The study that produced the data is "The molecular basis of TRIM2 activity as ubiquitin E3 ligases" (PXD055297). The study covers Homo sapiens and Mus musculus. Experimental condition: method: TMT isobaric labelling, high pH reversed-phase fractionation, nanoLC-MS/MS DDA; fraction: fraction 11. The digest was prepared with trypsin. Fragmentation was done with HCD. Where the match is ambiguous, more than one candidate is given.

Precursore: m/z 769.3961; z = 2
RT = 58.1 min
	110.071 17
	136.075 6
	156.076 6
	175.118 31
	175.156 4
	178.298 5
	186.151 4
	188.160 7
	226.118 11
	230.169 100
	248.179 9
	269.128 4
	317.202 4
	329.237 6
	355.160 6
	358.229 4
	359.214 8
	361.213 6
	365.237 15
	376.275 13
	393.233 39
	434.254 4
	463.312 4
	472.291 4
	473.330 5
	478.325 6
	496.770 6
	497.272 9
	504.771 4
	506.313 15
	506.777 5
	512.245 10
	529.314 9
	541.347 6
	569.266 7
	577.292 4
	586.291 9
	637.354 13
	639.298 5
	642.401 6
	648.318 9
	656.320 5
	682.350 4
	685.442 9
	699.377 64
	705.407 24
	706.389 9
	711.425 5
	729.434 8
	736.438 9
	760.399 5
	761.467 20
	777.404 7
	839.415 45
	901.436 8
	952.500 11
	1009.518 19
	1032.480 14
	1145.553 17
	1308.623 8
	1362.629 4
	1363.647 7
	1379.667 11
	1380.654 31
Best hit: (tmt)-YIMSDLGPQER
Confidence: 99%
Also possible: -
Modifications: a TMT 6/10/11-plex tag on the N-terminus | Error: -2.1 ppm | Matched intensity: 57% | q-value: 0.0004 | Precursor neutral mass: 1536.778 Da
Interpreted peaks:
	110.071 17 (?)
	136.075 6 (imm(Y))
	156.076 6 (?)
	175.118 31 (y1)
	175.156 4 (?)
	178.298 5 (?)
	186.151 4 (?)
	188.160 7 (?)
	226.118 11 (internal PQ)
	230.169 100 (tag ion)
	248.179 9 (?)
	269.128 4 (?)
	317.202 4 (?)
	329.237 6 (?)
	355.160 6 (internal PQE)
	358.229 4 (?)
	359.214 8 (?)
	361.213 6 (?)
	365.237 15 (a1)
	376.275 13 (?)
	393.233 39 (b1)
	434.254 4 (?)
	463.312 4 (?)
	472.291 4 (?)
	473.330 5 (?)
	478.325 6 (a2)
	496.770 6 (?)
	497.272 9 (?)
	504.771 4 (?)
	506.313 15 (b2)
	506.777 5 (?)
	512.245 10 (y4-NH3)
	529.314 9 (?)
	541.347 6 (?)
	569.266 7 (y5-NH3)
	577.292 4 (?)
	586.291 9 (y5)
	637.354 13 (b3)
	639.298 5 (?)
	642.401 6 (?)
	648.318 9 (?)
	656.320 5 (?)
	682.350 4 (y6-NH3)
	685.442 9 (?)
	699.377 64 (y6)
	705.407 24 (?)
	706.389 9 (?)
	711.425 5 (?)
	729.434 8 (?)
	736.438 9 (?)
	760.399 5 (parent-H2O^2)
	761.467 20 (?)
	777.404 7 (?)
	839.415 45 (b5)
	901.436 8 (y8)
	952.500 11 (b6)
	1009.518 19 (b7)
	1032.480 14 (y9)
	1145.553 17 (y10)
	1308.623 8 (?)
	1362.629 4 (?)
	1363.647 7 (?)
	1379.667 11 (?)
	1380.654 31 (?)